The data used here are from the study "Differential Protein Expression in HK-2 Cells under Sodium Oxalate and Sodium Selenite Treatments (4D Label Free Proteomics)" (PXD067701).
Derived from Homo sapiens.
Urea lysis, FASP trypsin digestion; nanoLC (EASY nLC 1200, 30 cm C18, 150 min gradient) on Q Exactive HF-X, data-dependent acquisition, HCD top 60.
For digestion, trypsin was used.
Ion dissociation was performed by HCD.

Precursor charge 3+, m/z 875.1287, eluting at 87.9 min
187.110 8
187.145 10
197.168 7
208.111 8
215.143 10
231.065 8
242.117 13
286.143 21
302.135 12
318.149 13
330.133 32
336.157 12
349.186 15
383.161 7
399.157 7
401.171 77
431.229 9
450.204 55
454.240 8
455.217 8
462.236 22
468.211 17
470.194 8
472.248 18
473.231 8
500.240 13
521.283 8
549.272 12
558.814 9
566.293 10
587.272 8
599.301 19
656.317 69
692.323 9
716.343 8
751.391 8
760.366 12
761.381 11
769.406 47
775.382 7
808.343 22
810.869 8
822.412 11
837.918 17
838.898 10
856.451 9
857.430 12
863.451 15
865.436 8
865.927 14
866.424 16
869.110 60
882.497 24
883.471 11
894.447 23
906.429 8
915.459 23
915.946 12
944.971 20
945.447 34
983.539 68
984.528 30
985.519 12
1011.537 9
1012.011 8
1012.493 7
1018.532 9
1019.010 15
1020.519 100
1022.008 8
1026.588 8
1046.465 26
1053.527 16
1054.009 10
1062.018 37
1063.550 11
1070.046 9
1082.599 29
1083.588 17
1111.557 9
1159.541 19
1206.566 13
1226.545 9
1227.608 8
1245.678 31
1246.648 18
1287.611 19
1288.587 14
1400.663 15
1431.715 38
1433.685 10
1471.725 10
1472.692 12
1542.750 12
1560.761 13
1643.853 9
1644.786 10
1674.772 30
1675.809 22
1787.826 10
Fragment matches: 349.186 y_3 +SSR, 808.343 y_7, 1046.465 y_9 +TH, 1159.541 y_10 +L, 1287.611 y_11 +Q, 1400.663 y_12 +L, 1471.725 y_13 +A, 1542.750 y_14 +A, 822.412 y_15²⁺ +T, 915.459 y_17²⁺ +SV, 1020.519 y_19²⁺ +PL, 1070.046 y_20²⁺ +V, 692.323 y_12-NH3²⁺, 1011.537 y_19-H2O²⁺, 1012.011 y_19-NH3²⁺, 1111.557 y_21-H2O²⁺, 208.111 b_2-H2O, 468.211 b_5-NH3, 566.293 b_6-H2O, 863.451 b_9-H2O, 869.110 precursor-H2O³⁺
Peptide matches:
1) QPTGTVPLSVTAALQLTHSQEDSSR (confidence 0.99)
Modifications: none; Molecular formula: C110H183N33O41; Mass error: +15.0 ppm; Share of listed intensity explained: 24%; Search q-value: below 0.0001; Organism: Homo sapiens; Measured neutral mass: 2622.364 Da